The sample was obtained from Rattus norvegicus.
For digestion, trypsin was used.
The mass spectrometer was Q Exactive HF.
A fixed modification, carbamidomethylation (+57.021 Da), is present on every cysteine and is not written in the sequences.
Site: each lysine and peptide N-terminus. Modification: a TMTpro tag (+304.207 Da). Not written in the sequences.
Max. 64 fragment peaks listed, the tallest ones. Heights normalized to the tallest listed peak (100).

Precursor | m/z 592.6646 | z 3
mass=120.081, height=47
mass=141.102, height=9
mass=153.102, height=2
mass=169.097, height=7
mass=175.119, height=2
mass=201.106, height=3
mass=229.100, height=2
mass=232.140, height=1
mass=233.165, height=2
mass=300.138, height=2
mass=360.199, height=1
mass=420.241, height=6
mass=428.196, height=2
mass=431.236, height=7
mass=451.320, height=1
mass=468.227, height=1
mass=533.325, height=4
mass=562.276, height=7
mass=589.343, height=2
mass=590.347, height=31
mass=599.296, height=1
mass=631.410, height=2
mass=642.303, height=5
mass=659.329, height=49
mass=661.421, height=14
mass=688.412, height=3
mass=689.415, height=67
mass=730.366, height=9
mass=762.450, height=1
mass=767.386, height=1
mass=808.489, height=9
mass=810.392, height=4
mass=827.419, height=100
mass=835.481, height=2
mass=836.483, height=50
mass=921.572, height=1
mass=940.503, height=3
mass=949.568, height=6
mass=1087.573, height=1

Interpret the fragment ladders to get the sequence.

Precursor record: m/z 592.6646 | charge 3+ | neutral mass 1774.972 Da.

The y ions, taken from the C-terminus, build up from water plus a proton (19.018):
y1 175.119: +156.101 = R
y2 232.140: +57.021 = G
y3 360.199: +128.059 = Q
y4 431.236: +71.037 = A
y5 562.276: +131.040 = M
y6 659.329: +97.053 = P
y7 730.366: +71.037 = A
y8 827.419: +97.053 = P
y9 940.503: +113.084 = L/I
y10 1087.573: +147.070 = F
MH+ exceeds the last y ion by 688.41, corresponding to a gap that this step does not resolve

b series (read from the N-terminus; start 1.007, a proton):
b1 420.241: +419.234 = D with the terminal +304.21
b2 533.325: +113.084 = L/I
b3 590.347: +57.022 = G
b4 689.415: +99.068 = V
b5 836.483: +147.068 = F
b6 949.568: +113.085 = L/I

The matching sequence is DLGVFIPAPMAQGR, which has a calculated mass of 1774.972 Da. The ladders do not distinguish L from I.

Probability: 99%
Peak assignments: 120.081: imm(F), 141.102: int PA-CO, 169.097: int PA, 175.119: y(1), 201.106: int PM-CO, 229.100: int PM, 232.140: y(2), 300.138: int APM, 360.199: y(3), 420.241: b(1), 428.196: int PMAQ, 431.236: y(4), 468.227: int PAPMA, 533.325: b(2), 562.276: y(5), 590.347: b(3), 642.303: y(6)-NH3, 659.329: y(6), 661.421: a(4), 689.415: b(4), 730.366: y(7), 808.489: a(5), 810.392: y(8)-NH3, 827.419: y(8), 836.483: b(5), 921.572: a(6), 940.503: y(9), 949.568: b(6), 1087.573: y(10)